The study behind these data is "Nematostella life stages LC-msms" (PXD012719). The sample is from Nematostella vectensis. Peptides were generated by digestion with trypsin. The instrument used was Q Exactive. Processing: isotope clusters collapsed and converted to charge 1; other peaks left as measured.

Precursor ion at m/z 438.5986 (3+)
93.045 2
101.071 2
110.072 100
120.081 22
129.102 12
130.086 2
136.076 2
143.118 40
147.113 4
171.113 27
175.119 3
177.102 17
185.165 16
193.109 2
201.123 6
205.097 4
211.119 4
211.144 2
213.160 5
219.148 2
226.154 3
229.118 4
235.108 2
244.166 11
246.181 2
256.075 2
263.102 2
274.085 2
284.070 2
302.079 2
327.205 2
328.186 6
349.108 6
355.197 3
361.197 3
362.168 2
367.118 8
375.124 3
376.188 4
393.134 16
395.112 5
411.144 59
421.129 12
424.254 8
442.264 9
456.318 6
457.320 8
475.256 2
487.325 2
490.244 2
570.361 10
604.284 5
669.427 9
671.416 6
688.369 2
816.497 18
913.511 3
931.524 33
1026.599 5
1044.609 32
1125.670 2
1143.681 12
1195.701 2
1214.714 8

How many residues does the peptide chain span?
Length: 12 residues.

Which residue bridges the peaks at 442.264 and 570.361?
gap=128.097; residue=lysine (K); residue mass=128.095

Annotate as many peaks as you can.
y1 (147.11), y2 (244.17), y4 (442.26), y5 (570.36), y6 (669.43), y7 (816.50), y8 (931.52), y9 (1044.61), y10 (1143.68), y11 (1214.71), b2 (171.11), y1-18 (129.10), y1-17 (130.09), y2-18 (226.15), y3-18 (327.21), y3-17 (328.19), y4-18 (424.25), y8-18 (913.51), y9-18 (1026.60), y10-18 (1125.67), a2 (143.12), int VL-28 (185.17), int LD-28 (201.12), int VL (213.16), int LD (229.12), int DF-28 (235.11), int DF (263.10), int DFV (362.17), int LDF (376.19), int VLDF (475.26), imm. F (120.08)

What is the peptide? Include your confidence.
1. VAVLDFVKPTPK (confidence 0.99)